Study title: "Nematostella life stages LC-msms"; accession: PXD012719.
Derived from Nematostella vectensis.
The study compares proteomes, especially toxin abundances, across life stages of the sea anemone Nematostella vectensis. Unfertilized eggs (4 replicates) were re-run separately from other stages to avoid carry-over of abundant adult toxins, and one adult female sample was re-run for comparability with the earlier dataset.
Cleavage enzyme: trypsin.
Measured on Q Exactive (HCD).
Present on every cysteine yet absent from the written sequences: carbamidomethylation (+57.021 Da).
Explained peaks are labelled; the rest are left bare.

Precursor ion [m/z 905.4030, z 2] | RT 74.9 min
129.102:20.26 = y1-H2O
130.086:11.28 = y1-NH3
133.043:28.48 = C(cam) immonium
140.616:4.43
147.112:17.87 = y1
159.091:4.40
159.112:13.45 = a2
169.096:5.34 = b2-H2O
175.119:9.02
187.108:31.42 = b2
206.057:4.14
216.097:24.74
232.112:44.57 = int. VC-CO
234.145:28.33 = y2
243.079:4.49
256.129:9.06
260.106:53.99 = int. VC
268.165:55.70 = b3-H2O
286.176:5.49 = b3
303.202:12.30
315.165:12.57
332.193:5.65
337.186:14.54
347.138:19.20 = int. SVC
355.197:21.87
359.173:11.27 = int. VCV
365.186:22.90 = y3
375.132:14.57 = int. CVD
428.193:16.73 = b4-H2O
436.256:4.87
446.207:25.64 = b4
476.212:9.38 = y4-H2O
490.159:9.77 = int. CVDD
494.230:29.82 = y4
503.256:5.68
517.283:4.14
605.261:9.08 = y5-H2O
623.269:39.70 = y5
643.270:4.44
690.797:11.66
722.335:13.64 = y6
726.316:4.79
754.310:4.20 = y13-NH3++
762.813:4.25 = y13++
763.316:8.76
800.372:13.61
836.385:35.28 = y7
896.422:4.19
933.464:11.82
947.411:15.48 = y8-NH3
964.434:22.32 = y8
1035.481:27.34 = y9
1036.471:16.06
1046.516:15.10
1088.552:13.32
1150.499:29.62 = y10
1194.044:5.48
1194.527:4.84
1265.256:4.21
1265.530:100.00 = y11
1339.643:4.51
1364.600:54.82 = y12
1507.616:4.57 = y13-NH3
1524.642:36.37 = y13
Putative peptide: VSVCVDDAQNVEEMSK
Confidence in the match: firm
Modified residues: only the fixed ones
Calculated monoisotopic mass: 1808.7921 Da
Intensity explained: 77%
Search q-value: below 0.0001
Measured neutral mass: 1808.791 Da